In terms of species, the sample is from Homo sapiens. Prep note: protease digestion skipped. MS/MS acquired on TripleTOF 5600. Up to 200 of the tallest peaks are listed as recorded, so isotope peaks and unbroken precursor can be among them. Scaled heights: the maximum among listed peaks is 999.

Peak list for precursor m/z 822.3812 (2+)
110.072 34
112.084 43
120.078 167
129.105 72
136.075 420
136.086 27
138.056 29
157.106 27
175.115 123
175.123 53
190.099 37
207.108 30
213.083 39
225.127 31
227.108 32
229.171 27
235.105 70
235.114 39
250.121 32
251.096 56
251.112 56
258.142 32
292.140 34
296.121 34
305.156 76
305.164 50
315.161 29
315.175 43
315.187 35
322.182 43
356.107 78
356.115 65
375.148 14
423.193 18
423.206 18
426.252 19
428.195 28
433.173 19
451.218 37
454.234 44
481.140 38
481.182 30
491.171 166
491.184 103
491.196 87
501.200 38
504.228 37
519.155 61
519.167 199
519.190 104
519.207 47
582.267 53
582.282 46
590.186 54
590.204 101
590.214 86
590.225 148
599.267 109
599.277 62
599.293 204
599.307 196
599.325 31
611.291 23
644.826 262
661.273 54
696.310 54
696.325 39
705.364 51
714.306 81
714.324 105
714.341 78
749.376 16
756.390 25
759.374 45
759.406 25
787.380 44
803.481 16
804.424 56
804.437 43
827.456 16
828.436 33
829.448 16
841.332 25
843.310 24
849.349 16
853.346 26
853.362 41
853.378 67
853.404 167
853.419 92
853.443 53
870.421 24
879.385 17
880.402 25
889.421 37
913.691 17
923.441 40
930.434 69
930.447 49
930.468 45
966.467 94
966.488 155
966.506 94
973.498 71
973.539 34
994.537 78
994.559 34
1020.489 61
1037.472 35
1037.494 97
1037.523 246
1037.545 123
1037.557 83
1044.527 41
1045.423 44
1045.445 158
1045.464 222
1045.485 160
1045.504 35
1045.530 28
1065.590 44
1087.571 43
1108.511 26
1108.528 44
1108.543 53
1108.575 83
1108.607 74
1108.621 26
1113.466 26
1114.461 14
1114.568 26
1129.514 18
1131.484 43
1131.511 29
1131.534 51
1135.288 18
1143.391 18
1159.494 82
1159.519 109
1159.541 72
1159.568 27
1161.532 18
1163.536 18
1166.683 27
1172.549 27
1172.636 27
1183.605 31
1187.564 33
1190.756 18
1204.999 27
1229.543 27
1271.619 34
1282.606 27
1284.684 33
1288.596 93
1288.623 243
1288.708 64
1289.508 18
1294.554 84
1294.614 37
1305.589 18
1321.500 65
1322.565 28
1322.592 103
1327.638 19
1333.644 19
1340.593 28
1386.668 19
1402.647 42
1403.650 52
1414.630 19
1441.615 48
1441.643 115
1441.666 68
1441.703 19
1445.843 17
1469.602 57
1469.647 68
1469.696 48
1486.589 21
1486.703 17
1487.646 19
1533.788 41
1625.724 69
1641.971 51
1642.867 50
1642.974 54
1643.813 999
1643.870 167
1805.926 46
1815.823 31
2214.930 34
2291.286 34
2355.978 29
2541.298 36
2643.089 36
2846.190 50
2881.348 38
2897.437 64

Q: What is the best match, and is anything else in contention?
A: [-17.0265]-QEDYAAIRDNYFR
Confidence: 99%
Other contenders: none found

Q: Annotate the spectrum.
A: 112.084: R-NH3 immonium, 120.078: F immonium, 136.075: Y immonium, 157.106: y1-H2O, 175.115: y1, 213.083: a2, 305.164: y2-NH3, 322.182: y2, 356.107: b3, 491.171: a4, 519.167: b4, 582.267: y4-NH3, 590.214: b5, 599.293: y4, 644.826: y10++, 696.310: y5-H2O, 714.324: y5, 853.404: y6-NH3, 870.421: y6, 930.434: b8, 966.488: y7-NH3, 1037.523: y8-NH3, 1045.464: b9, 1108.543: y9-NH3, 1131.511: a10, 1159.494: b10, 1271.619: y10-NH3, 1288.623: y10, 1294.554: a11, 1305.589: b11-NH3, 1322.592: b11, 1386.668: y11-NH3, 1403.650: y11, 1441.643: a12, 1469.647: b12